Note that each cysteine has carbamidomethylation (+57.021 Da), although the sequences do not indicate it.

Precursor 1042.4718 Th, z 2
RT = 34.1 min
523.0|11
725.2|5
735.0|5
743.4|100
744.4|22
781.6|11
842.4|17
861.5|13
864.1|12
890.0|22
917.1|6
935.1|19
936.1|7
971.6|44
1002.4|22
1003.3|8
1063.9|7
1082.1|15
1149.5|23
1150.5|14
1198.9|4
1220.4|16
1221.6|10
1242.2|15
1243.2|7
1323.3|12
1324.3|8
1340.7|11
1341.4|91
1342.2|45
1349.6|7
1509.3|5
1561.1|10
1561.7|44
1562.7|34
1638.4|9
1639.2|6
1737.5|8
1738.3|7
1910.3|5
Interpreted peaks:
743.4: y7
842.4: y8 +V
1002.4: y9 +C
1149.5: y10 +F
1220.4: y11 +A
1349.6: y12 +E
1561.7: y14 +PD
781.6: y14++
861.5: y15++ +C
890.0: y16++ +G
971.6: y17++ +Y
523.0: b5
735.0: b7 +PD
864.1: b8 +E
935.1: b9 +A
1082.1: b10 +F
1242.2: b11 +C
1341.4: b12 +V
1509.3: b14 +PA
1638.4: b15 +E
1737.5: b16 +V
725.2: y7-H2O
917.1: b9-H2O
1323.3: b12-H2O
744.4: y7 isotope
936.1: b9 isotope
1003.3: y9 isotope
1150.5: y10 isotope
1221.6: y11 isotope
1243.2: b11 isotope
1324.3: b12-H2O isotope
1342.2: b12 isotope
1562.7: y14 isotope
1639.2: b15 isotope
1738.3: b16 isotope
Hits:
* AAYGCPDEAFCVPAEVTAR - 99%
Share of listed intensity explained: 95%
Cleavages seen: 13 of 18
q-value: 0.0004
Species: Trichococcus patagoniensis

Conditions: In terms of species, the sample is from Trichococcus patagoniensis. The sample: strain: DSM 18806T; material: cells; treatment: growth at 30 °C; extract: French press lysate, in-gel tryptic digest; fraction: gel slice b. Digested with trypsin. Which instrument and fragmentation? LTQ Orbitrap and CID. Fragment masses are of low resolution, good to about 0.5 m/z.